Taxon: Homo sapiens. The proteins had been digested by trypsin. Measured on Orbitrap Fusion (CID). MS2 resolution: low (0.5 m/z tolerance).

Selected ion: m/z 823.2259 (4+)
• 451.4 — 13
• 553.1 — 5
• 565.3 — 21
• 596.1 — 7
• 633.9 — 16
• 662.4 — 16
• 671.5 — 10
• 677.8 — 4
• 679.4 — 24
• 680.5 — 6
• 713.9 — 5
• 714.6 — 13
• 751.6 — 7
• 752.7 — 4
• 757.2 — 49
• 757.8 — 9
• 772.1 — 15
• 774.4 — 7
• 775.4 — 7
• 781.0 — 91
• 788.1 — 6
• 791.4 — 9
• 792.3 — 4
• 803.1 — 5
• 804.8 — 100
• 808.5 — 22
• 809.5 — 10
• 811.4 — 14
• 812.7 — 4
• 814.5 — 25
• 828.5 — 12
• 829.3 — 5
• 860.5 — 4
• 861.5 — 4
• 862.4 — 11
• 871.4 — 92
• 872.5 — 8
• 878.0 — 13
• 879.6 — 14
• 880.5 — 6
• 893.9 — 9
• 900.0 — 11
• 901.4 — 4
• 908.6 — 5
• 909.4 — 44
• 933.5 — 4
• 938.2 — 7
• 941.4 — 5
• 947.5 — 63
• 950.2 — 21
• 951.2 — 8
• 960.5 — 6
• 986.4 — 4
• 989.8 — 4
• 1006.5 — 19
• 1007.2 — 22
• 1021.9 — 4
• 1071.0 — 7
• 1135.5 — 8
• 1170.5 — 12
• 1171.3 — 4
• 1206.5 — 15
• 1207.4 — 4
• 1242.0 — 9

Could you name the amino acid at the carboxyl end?
Lysine, symbol K.

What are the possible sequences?
[TMTpro]-HLSIILEK[TMTpro]DQLIQEAAAENNK[TMTpro] - firm

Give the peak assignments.
y1 (451.4); y2 (565.3); y3 (679.4); y4 (808.5); y5 (879.6); b8(2+) (772.1); b10(2+) (893.9); b11(3+) (633.9); b12(2+) (1006.5); b12(3+) (671.5); b14(2+) (1135.5); b14(3+) (757.2); b15(3+) (781.0); b16(2+) (1206.5); b16(3+) (804.8); b17(2+) (1242.0); b17(3+) (828.5); b18(3+) (871.4); b19(3+) (909.4); b20(3+) (947.5); y3-NH3 (662.4); y4-NH3 (791.4); y5-NH3 (862.4); y6-NH3 (933.5); b11(2+) or y20(3+) (950.2); y3 13C (680.5); y4-NH3 13C (792.3); y4 13C (809.5); y5 13C (880.5)

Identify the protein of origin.
Golgin subfamily B member 1 (GOLGB1, Q14789), residues 2487 to 2507.

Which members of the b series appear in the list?
b8, b10, b11, b12, b14, b15, b16, b17, b18, b19 and b20.

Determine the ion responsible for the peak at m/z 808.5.
At m/z 808.5: y4, corresponding to the last 4 residues (ENNK), charge 1+.